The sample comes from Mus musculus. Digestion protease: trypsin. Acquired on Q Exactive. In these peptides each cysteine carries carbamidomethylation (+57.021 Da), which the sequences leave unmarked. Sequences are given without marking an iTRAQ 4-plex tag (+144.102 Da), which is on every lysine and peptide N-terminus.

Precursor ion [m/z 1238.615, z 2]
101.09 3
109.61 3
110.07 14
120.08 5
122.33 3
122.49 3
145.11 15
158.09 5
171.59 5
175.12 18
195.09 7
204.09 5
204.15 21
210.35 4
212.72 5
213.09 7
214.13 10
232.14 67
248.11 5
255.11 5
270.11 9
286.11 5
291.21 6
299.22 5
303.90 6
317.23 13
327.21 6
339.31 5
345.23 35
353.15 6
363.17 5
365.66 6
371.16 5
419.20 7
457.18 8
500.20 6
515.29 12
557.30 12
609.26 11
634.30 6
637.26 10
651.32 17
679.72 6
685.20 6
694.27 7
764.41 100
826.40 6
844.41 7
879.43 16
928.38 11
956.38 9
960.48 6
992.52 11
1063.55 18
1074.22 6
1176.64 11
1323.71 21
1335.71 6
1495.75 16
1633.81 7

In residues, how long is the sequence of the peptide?
22 residues in total.

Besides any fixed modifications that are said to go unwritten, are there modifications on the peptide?
No, nothing to report.

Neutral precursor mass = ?
The calculation (m/z − 1.00728) × 2 returns 2475.215 Da.

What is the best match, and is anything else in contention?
{"SIPDGTEHGDFLALDLGGTNFR": 0.99}

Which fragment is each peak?
imm. H: 110.07
imm. F: 120.08
cleaved tag: 145.11
y1-NH3: 158.09
y1: 175.12
internal HG: 195.09
a1: 204.15
internal PD: 213.09
b1: 232.14
internal PDG: 270.11
a2: 317.23
b2-H2O: 327.21
b2: 345.23
internal TNF: 363.17
internal PDGT: 371.16
y3-NH3: 419.20
internal HGDF: 457.18
internal PDGTE: 500.20
b4: 557.30
y6-NH3: 634.30
internal PDGTEH: 637.26
y6: 651.32
y7: 764.41
b7-H2O: 826.40
b7: 844.41
y8: 879.43
y9: 992.52
y10: 1063.55
y11: 1176.64
y12: 1323.71
y14: 1495.75

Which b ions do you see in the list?
b1, b2, b4 and b7.

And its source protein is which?
Hexokinase-1 (Hk1, P17710), residues 574 to 595.